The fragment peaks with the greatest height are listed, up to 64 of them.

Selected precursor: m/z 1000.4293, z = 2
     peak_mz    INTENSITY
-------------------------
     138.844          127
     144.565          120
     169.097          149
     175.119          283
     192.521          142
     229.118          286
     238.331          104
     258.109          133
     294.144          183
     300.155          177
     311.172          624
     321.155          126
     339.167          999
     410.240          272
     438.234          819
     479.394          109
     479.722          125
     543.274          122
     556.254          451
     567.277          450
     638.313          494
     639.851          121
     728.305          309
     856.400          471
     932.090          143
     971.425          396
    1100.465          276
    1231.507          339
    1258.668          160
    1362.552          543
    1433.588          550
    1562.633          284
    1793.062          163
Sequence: (pyro)-QNIVEAMMEDKGDSMYR, 99%
Calculated monoisotopic mass: 1998.8485 Da
Mass error: -2.2 ppm
Matched intensity: 81%
Observed mass: 1998.844 Da
Stretches of unproven order: Q1-I3, G12-D13, S14-Y16
Interpreted peaks:
y1 175.12
y4 556.25
y6 728.31
y7 856.40
y8 971.43
y9 1100.47
y10 1231.51
y11 1362.55
y12 1433.59
y13 1562.63
b3 339.17
b4 438.23
b5 567.28
b6 638.31
b3-H2O 321.16
a3 311.17
a4 410.24
VE internal 229.12
VEA internal 300.16

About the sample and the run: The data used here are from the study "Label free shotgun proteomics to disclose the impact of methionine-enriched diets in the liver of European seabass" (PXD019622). Sample origin: Dicentrarchus labrax. Recorded for this sample: material: liver; time: 85 days of feeding. Peptides were generated by digestion with trypsin. Instrument | Q Exactive.